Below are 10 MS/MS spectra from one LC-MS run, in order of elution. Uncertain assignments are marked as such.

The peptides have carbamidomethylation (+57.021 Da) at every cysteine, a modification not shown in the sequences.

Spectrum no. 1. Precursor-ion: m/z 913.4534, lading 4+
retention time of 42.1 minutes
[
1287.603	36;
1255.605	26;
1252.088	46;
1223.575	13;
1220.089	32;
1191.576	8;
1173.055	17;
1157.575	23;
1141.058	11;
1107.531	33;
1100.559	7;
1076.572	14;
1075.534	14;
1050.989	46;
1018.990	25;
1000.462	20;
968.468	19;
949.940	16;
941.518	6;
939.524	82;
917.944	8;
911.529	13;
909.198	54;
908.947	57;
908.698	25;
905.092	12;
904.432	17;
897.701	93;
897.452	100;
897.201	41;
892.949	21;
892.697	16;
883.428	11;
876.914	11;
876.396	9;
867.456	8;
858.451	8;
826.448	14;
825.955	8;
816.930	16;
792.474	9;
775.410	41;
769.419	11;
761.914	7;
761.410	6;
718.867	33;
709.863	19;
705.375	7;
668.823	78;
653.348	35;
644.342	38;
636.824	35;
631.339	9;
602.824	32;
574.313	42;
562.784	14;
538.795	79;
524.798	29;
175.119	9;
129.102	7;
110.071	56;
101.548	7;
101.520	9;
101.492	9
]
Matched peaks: {"y1 +R": 175.119, "y7": 968.468, "y8²⁺ +R": 562.784, "y10²⁺ +PD": 668.823, "y15²⁺": 949.940, "y16²⁺ +T": 1000.462, "y17²⁺ +T": 1050.989, "y18²⁺ +L": 1107.531, "y19²⁺ +M": 1173.055, "y20²⁺ +T": 1223.575, "y21²⁺ +G": 1252.088, "y22²⁺ +A": 1287.603, "y23³⁺ +H": 904.432, "b6": 769.419, "b7 +G": 826.448, "b8 +L": 939.524, "b9²⁺ +H": 538.795, "b10²⁺ +A": 574.313, "b11²⁺ +G": 602.824, "b12²⁺ +T": 653.348, "b13²⁺ +M": 718.867, "b14²⁺ +L": 775.410, "b21²⁺": 1157.575, "y10-CH4SO²⁺": 636.824, "y15-CH4SO²⁺": 917.944, "y17-CH4SO²⁺": 1018.990, "y18-CH4SO²⁺": 1075.534, "y19-CH4SO²⁺": 1141.058, "y20-CH4SO²⁺": 1191.576, "y21-CH4SO²⁺": 1220.089, "y22-CH4SO²⁺": 1255.605, "b12-H2O²⁺": 644.342, "b13-H2O²⁺": 709.863, "b15-H2O²⁺": 816.930, "b16-H2O²⁺": 867.456, "a8": 911.529, "precursor-CH4SO⁴⁺": 897.201, "precursor-H2O⁴⁺": 908.698, "precursor-NH3⁴⁺": 908.947, "H immonium": 110.071, "precursor-CH4SO⁴⁺ isotope": 897.452, "precursor-CH4SO⁴⁺ 2nd isotope": 897.701, "precursor-NH3⁴⁺ isotope": 909.198}
Likeliest peptide: IIRQEEGLHAGTMLTTFTAQDPDRYM(ox)QQNIR at M+1
Confidence in the match: 99%
Elemental formula: C155H249N47O51S2
Matched intensity: 87%
Bonds covered: 15 of 30
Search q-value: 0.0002

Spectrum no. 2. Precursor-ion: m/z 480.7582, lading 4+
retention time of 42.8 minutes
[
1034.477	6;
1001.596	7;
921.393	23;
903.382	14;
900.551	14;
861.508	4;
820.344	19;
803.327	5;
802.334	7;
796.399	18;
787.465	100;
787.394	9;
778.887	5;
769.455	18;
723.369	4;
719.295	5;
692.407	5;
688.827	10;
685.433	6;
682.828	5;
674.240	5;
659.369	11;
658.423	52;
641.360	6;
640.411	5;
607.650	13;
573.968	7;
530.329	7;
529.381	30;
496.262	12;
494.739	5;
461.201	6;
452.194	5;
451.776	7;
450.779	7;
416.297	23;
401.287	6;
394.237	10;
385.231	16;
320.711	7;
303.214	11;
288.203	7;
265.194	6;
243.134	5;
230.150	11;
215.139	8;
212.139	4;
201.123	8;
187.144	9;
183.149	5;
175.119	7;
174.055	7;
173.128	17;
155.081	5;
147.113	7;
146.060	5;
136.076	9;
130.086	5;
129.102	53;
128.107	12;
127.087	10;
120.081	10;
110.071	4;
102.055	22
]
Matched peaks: {"y1 +K": 147.113, "y2 +R": 303.214, "y3 +I": 416.297, "y4 +L": 529.381, "y4²⁺": 265.194, "y5 +E": 658.423, "y6 +E": 787.465, "y6²⁺": 394.237, "y7 +I": 900.551, "y7²⁺": 450.779, "y8 +T": 1001.596, "y12²⁺": 796.399, "y13³⁺ +K": 573.968, "y14³⁺ +T": 607.650, "b2 +VT": 201.123, "y1-H2O": 129.102, "y1-NH3": 130.086, "y5-H2O": 640.411, "y5-H2O²⁺": 320.711, "y6-H2O": 769.455, "y6-H2O²⁺": 385.231, "y11-NH3²⁺": 723.369, "y12-H2O²⁺": 787.394, "a2": 173.128, "internal-TI-CO": 187.144, "internal-TK-H2O": 212.139, "internal-TI": 215.139, "internal-TK": 230.150, "internal-IE": 243.134, "E immonium": 102.055}
Likeliest peptide: VTKEQW(diox)DTIEELIRK
Confidence in the match: 85%
Elemental formula: C84H138N22O29
Precursor error: +1.9 ppm
Matched intensity: 66%
Bonds covered: 11 of 14
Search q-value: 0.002

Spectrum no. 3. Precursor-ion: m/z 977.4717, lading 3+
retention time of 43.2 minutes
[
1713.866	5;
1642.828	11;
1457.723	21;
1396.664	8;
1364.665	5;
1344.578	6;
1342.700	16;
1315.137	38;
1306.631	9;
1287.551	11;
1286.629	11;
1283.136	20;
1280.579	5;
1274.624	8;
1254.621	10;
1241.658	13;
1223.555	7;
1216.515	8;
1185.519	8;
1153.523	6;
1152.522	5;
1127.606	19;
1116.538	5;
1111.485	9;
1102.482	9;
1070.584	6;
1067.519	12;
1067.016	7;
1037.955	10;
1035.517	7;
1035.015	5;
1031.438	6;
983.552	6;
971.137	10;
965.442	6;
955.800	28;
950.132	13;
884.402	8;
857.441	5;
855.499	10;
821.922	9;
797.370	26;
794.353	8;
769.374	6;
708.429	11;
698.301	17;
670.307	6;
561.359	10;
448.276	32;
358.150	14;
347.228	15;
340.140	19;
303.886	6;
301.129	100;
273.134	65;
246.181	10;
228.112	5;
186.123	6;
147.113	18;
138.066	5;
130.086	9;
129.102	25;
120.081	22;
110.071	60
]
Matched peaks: {"y1 +K": 147.113, "y2 +V": 246.181, "y3 +T": 347.228, "y4 +T": 448.276, "y5 +I": 561.359, "y6 +F": 708.429, "y7 +F": 855.499, "y8 +Q": 983.552, "y9 +S": 1070.584, "y10 +G": 1127.606, "y11 +N": 1241.658, "y12 +T": 1342.700, "y13 +D": 1457.723, "y15 +GK": 1642.828, "y15²⁺": 821.922, "y16 +A": 1713.866, "y16²⁺": 857.441, "y20²⁺": 1067.016, "y21²⁺ +V": 1116.538, "y24²⁺ +PGW": 1286.629, "y25²⁺ +G": 1315.137, "y26²⁺ +Y": 1396.664, "b2 +HY": 301.129, "b3 +G": 358.150, "b6 +PGW": 698.301, "b7 +V": 797.370, "b8 +S": 884.402, "b9 +M(ox)": 1031.438, "b10 +A": 1102.482, "b11 +N": 1216.515, "b12 +A": 1287.551, "b13 +G": 1344.578, "b15²⁺ +KD": 794.353, "b20²⁺": 1037.955, "b21²⁺ +F": 1111.485, "y1-H2O": 129.102, "y1-NH3": 130.086, "y20-CH4SO²⁺": 1035.015, "y24-CH4SO²⁺": 1254.621, "y25-CH4SO²⁺": 1283.136, "y25-NH3²⁺": 1306.631, "y26-CH4SO²⁺": 1364.665, "b3-H2O": 340.140, "b11-CH4SO": 1152.522, "b12-CH4SO": 1223.555, "b13-CH4SO": 1280.579, "a2": 273.134, "a6": 670.307, "a7": 769.374, "precursor-CH4SO³⁺": 955.800, "precursor-H2O³⁺": 971.137, "internal-GK": 186.123, "H immonium": 110.071, "F immonium": 120.081, "y20-CH4SO²⁺ isotope": 1035.517, "y20²⁺ isotope": 1067.519, "b11-CH4SO isotope": 1153.523}
Likeliest peptide: HYGPGWVSM(ox)ANAGKDTNGSQFFITTVK at M+1
Confidence in the match: 99%
Elemental formula: C131H193N35O40S
Matched intensity: 95%
Bonds covered: 24 of 26
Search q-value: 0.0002

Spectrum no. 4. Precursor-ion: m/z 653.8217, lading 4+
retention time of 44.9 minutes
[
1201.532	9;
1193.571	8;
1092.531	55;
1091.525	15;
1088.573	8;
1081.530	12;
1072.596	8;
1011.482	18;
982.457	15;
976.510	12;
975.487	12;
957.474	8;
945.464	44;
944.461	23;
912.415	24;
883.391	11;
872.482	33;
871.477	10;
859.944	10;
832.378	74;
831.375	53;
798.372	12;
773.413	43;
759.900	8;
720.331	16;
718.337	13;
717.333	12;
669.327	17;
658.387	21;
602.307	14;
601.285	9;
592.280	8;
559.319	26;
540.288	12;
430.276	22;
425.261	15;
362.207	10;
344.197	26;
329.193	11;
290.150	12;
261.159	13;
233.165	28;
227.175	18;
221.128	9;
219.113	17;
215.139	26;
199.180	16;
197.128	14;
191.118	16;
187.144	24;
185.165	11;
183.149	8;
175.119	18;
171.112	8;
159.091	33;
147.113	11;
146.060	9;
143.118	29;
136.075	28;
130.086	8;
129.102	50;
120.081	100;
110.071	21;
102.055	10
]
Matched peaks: {"y1 +R": 175.119, "y3 +HL": 425.261, "y4 +D": 540.288, "y5 +E": 669.327, "y6 +E": 798.372, "y7 +N": 912.415, "y8 +V": 1011.482, "y9²⁺ +W(kyn)": 601.285, "b2 +GI": 171.112, "y9-H2O²⁺": 592.280, "a2": 143.118, "a3": 329.193, "E immonium": 102.055, "H immonium": 110.071, "F immonium": 120.081, "W immonium": 159.091}
Likeliest peptide: GIWHNDNKSFLVW(kyn)VNEEDHLR
Confidence in the match: 70%

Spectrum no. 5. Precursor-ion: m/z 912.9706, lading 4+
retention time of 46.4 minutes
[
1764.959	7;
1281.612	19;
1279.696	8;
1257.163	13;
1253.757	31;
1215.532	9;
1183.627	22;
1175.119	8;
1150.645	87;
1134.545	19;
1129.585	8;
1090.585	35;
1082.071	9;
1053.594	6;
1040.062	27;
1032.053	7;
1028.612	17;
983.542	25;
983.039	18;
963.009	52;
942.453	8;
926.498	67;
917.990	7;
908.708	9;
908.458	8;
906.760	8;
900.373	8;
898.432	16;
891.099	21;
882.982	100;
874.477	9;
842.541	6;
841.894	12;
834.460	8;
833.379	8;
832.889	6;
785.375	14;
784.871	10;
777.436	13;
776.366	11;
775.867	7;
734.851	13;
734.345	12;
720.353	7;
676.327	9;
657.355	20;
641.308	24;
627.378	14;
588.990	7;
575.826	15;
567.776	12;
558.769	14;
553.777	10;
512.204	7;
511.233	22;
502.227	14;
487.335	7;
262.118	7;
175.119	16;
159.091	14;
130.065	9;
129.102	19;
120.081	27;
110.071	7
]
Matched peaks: {"y1 +R": 175.119, "y4 +AIK": 487.335, "y7 +LLE": 842.541, "y9 +GE": 1028.612, "y11 +PK": 1253.757, "y11²⁺": 627.378, "y15²⁺": 777.436, "y16²⁺ +N": 834.460, "y17 +P": 1764.959, "y17²⁺": 882.982, "y17³⁺": 588.990, "y18²⁺ +S": 926.498, "y19²⁺ +L": 983.039, "y20²⁺ +N": 1040.062, "y21²⁺ +T": 1090.585, "y22²⁺ +W": 1183.627, "y23²⁺ +F": 1257.163, "b2 +FN": 262.118, "b10²⁺": 511.233, "b11 +I": 1134.545, "b11²⁺": 567.776, "b12 +F": 1281.612, "b12²⁺": 641.308, "b13²⁺ +W": 734.345, "b14²⁺ +T": 784.871, "b15²⁺ +N": 841.894, "b16²⁺ +L": 898.432, "y17-NH3²⁺": 874.477, "y18-NH3²⁺": 917.990, "y21-NH3²⁺": 1082.071, "y22-NH3²⁺": 1175.119, "b10-H2O²⁺": 502.227, "b11-H2O²⁺": 558.769, "b14-H2O²⁺": 775.867, "b14-NH3²⁺": 776.366, "b15-H2O²⁺": 832.889, "b15-NH3²⁺": 833.379, "H immonium": 110.071, "F immonium": 120.081, "W immonium": 159.091, "b13²⁺ isotope": 734.851, "b14²⁺ isotope": 785.375, "y19²⁺ isotope": 983.542}
Likeliest peptide: FNGGGHINHSIFWTNLSPNGGGEPKGELLEAIKR at M+2
Confidence in the match: 90%
Elemental formula: C163H248N48O48
Matched intensity: 69%
Bonds covered: 16 of 33
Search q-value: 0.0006

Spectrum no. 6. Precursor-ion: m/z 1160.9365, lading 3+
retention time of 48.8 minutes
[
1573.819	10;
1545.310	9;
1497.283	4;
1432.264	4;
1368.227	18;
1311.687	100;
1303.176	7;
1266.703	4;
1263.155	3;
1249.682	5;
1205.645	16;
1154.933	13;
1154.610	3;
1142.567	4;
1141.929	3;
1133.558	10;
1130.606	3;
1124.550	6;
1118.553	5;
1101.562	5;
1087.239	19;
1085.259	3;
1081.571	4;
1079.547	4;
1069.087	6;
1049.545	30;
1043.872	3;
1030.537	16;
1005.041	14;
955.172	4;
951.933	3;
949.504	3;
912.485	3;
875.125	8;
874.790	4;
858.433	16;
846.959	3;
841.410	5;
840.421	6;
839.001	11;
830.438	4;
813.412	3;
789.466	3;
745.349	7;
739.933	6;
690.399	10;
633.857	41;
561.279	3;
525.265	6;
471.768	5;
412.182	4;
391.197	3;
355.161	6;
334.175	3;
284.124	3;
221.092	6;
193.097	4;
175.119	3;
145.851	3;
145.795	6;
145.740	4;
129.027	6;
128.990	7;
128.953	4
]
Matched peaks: {"y1 +R": 175.119, "y5": 561.279, "y8²⁺ +PRK": 471.768, "y12": 1266.703, "y12²⁺": 633.857, "y13²⁺ +I": 690.399, "y14²⁺ +V": 739.933, "y15²⁺ +V": 789.466, "y16²⁺ +V": 839.001, "y19²⁺ +GCD": 1005.041, "y20²⁺ +K": 1069.087, "y22²⁺ +CL": 1205.645, "y23²⁺ +D": 1263.155, "y24²⁺ +P": 1311.687, "y25²⁺ +L": 1368.227, "y26²⁺ +Q": 1432.264, "y28²⁺ +PE": 1545.310, "y29²⁺ +G": 1573.819, "y29³⁺": 1049.545, "y30³⁺ +L": 1087.239, "b2 +GY": 221.092, "b3 +L": 334.175, "b4 +G": 391.197, "b7 +PEQ": 745.349, "b8 +L": 858.433, "b17²⁺": 951.933, "y12-NH3": 1249.682, "y24-NH3²⁺": 1303.176, "b8-H2O": 840.421, "b8-NH3": 841.410, "a2": 193.097, "a8": 830.438, "precursor-NH3³⁺": 1154.933, "internal-GPE": 284.124, "internal-PEQ": 355.161, "internal-GPEQ": 412.182}
Likeliest peptide: GYLGPEQLPDCLKGCDVVVIPAGVPRKPGMTR at M+1
Confidence in the match: 99%
Elemental formula: C152H251N43O44S3
Matched intensity: 75%
Bonds covered: 18 of 31
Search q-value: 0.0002

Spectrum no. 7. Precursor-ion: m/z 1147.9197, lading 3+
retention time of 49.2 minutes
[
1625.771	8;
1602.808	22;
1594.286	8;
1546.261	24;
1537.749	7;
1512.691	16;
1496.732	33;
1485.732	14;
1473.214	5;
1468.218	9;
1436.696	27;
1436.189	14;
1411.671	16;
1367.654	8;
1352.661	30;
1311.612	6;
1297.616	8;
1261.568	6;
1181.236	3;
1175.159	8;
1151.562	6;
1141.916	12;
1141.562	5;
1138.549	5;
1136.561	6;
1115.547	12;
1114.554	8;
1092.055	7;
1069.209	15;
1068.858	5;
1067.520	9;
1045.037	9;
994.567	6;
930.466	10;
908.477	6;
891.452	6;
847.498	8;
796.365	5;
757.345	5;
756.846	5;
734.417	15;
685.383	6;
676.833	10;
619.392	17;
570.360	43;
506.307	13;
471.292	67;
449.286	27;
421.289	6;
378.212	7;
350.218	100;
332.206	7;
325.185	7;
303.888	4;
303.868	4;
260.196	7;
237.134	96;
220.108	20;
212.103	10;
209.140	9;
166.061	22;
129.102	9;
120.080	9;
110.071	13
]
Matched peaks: {"y2 +IK": 260.196, "y4 +PN": 471.292, "y5 +V": 570.360, "y6 +D": 685.383, "y8 +NM": 930.466, "y9 +H": 1067.520, "y12 +PST": 1352.661, "y12²⁺": 676.833, "y13 +C": 1512.691, "y13²⁺": 756.846, "y14 +I": 1625.771, "y22²⁺": 1297.616, "y24²⁺ +DI": 1411.671, "y25²⁺ +I": 1468.218, "y26²⁺ +G": 1496.732, "y27²⁺ +V": 1546.261, "y28²⁺ +L": 1602.808, "y29³⁺ +H": 1114.554, "b2 +VH": 237.134, "b3 +L": 350.218, "b4 +V": 449.286, "b5 +G": 506.307, "b6 +I": 619.392, "b7 +D": 734.417, "b8 +I": 847.498, "b9 +F": 994.567, "b16²⁺": 908.477, "b18²⁺ +IC": 1045.037, "b25²⁺": 1436.189, "b26²⁺ +V": 1485.732, "y1-H2O": 129.102, "y27-NH3²⁺": 1537.749, "y28-NH3²⁺": 1594.286, "b3-H2O": 332.206, "a2": 209.140, "a4": 421.289, "precursor-NH3³⁺": 1141.916, "internal-PN": 212.103, "internal-PNI": 325.185, "H immonium": 110.071, "F immonium": 120.080, "y13²⁺ isotope": 757.345, "b25²⁺ isotope": 1436.696}
Likeliest peptide: VHLVGIDIFTGKKYEDICPSTHNMDVPNIK at M+1
Confidence in the match: 99%
Elemental formula: C153H242N40O46S2
Matched intensity: 82%
Bonds covered: 18 of 29
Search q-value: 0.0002

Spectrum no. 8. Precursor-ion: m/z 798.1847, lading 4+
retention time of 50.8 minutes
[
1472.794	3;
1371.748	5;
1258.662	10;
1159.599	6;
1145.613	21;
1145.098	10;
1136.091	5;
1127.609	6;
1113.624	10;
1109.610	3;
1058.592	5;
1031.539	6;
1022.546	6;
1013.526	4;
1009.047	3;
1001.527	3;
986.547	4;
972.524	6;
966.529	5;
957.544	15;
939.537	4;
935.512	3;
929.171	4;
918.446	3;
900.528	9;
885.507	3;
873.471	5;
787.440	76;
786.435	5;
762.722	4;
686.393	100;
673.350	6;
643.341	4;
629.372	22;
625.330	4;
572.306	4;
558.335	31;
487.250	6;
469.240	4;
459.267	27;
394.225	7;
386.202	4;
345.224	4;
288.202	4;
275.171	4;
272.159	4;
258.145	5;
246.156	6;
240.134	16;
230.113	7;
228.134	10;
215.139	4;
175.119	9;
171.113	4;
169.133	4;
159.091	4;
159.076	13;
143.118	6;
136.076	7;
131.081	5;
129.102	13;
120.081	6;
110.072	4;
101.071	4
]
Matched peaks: {"y1 +R": 175.119, "y2 +A": 246.156, "y3 +V": 345.224, "y4 +N": 459.267, "y5 +V": 558.335, "y6 +A": 629.372, "y7 +G": 686.393, "y8 +T": 787.440, "y8²⁺": 394.225, "y9 +L": 900.528, "y10 +G": 957.544, "y11 +T": 1058.592, "b2 +GT": 159.076, "b3 +V": 258.145, "b4 +Q": 386.202, "b5 +T": 487.250, "b7 +GV": 643.341, "b12": 1159.599, "b13 +V": 1258.662, "b14 +L": 1371.748, "b15 +T": 1472.794, "b19³⁺": 625.330, "b21²⁺ +AV": 1022.546, "b24²⁺ +STG": 1145.098, "y10-H2O": 939.537, "y12-H2O": 1127.609, "b3-H2O": 240.134, "b5-H2O": 469.240, "b24-H2O²⁺": 1136.091, "a2": 131.081, "internal-AV-CO": 143.118, "internal-AV": 171.113, "internal-LT": 215.139, "internal-VQ": 228.134, "internal-QT": 230.113, "internal-LTG": 272.159, "Q immonium": 101.071}
Likeliest peptide: GTVQTGVETSKAVLTGTKDAVSTGLTGAVNVAR at M+1
Confidence in the match: 99%
Elemental formula: C134H234N40O49
Matched intensity: 76%
Bonds covered: 22 of 32
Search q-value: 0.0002

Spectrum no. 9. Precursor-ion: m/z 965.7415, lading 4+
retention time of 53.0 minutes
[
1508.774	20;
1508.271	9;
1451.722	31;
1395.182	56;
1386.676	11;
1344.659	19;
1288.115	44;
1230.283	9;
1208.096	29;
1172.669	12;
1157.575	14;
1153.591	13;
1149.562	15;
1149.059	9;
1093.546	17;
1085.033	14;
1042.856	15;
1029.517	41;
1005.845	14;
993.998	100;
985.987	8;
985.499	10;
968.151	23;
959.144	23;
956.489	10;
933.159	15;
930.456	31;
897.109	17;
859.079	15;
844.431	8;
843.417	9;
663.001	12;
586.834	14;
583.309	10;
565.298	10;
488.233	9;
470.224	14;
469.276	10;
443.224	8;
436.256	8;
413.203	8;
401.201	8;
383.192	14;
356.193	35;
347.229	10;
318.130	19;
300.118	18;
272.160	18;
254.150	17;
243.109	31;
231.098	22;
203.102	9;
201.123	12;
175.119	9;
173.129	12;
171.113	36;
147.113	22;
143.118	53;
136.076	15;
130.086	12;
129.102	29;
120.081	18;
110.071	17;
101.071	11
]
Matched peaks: {"y1 +K": 147.113, "y3 +TV": 347.229, "y10": 1172.669, "y10²⁺": 586.834, "y17²⁺": 993.998, "y17³⁺": 663.001, "y18²⁺ +A": 1029.517, "y19²⁺ +Q": 1093.546, "y20²⁺ +Q": 1157.575, "y21²⁺ +T": 1208.096, "y22²⁺ +C": 1288.115, "y22³⁺": 859.079, "y23²⁺ +L": 1344.659, "y24²⁺ +T": 1395.182, "y24³⁺": 930.456, "y25²⁺ +I": 1451.722, "y25³⁺": 968.151, "y26²⁺ +L": 1508.271, "y26³⁺": 1005.845, "b2 +AV": 171.113, "b3 +T": 272.160, "b4 +E": 401.201, "b5 +S": 488.233, "b8 +INQ": 843.417, "y1-H2O": 129.102, "y1-NH3": 130.086, "y19-NH3²⁺": 1085.033, "y20-NH3²⁺": 1149.059, "y24-NH3²⁺": 1386.676, "b3-H2O": 254.150, "b4-H2O": 383.192, "b5-H2O": 470.224, "b6-H2O": 583.309, "a2": 143.118, "internal-VT-CO": 173.129, "internal-VT": 201.123, "internal-TE-CO": 203.102, "internal-TE": 231.098, "internal-NQ": 243.109, "internal-TES-H2O": 300.118, "internal-TES": 318.130, "internal-INQ": 356.193, "internal-SINQ": 443.224, "internal-INQL": 469.276, "Q immonium": 101.071, "y20-NH3²⁺ isotope": 1149.562, "y26²⁺ isotope": 1508.774}
Likeliest peptide: AVTESINQLITLCTQQAPGQKECDNALRELETVK at M+2
Confidence in the match: 99%
Elemental formula: C161H273N47O58S2
Matched intensity: 82%
Bonds covered: 17 of 33
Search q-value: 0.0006

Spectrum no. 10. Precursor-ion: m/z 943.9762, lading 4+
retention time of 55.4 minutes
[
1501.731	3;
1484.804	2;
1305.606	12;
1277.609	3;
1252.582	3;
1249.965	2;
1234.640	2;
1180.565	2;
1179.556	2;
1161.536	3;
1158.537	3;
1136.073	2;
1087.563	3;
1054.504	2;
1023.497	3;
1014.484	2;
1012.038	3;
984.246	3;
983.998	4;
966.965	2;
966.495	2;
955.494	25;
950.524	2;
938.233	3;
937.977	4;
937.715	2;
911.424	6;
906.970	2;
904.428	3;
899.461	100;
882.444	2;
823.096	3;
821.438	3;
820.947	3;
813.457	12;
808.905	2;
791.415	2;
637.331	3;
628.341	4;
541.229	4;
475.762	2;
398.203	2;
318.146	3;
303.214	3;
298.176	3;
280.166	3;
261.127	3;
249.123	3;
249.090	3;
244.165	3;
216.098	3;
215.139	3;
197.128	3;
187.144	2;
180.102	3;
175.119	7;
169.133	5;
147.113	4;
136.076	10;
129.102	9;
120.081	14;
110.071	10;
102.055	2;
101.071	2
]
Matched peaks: {"y1 +K": 147.113, "y3²⁺ +VF": 197.128, "y13": 1484.804, "y15²⁺ +GV": 820.947, "y17²⁺ +GD": 906.970, "y18²⁺ +P": 955.494, "y18³⁺": 637.331, "y19²⁺ +L": 1012.038, "y21²⁺ +TM(ox)": 1136.073, "y23³⁺ +PV": 823.096, "b2 +SQ": 216.098, "b9": 1014.484, "b11 +GS": 1158.537, "b12 +F": 1305.606, "b14 +PV": 1501.731, "y1-H2O": 129.102, "a12": 1277.609, "internal-PVT-H2O": 280.166, "internal-PVT": 298.176, "Q immonium": 101.071, "E immonium": 102.055, "H immonium": 110.071, "F immonium": 120.081}
Likeliest peptide: SQAEDVRVEGSFPVTM(ox)LPGDGVGPELMHAVKEVFK at M+1
Confidence in the match: 90%
Elemental formula: C166H263N43O53S2
Matched intensity: 34%
Bonds covered: 12 of 34
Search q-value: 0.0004

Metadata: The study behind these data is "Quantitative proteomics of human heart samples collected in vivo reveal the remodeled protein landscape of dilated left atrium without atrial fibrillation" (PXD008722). Derived from Homo sapiens. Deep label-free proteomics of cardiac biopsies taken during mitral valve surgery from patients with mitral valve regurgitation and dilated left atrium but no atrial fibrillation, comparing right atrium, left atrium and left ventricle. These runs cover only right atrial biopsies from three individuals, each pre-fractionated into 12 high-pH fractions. Recorded for this sample: material: right atrium biopsy; clinical group: mitral valve regurgitation; fraction: 5. Protease for the digest: trypsin. Precursors were fragmented using HCD; instrument: Q Exactive.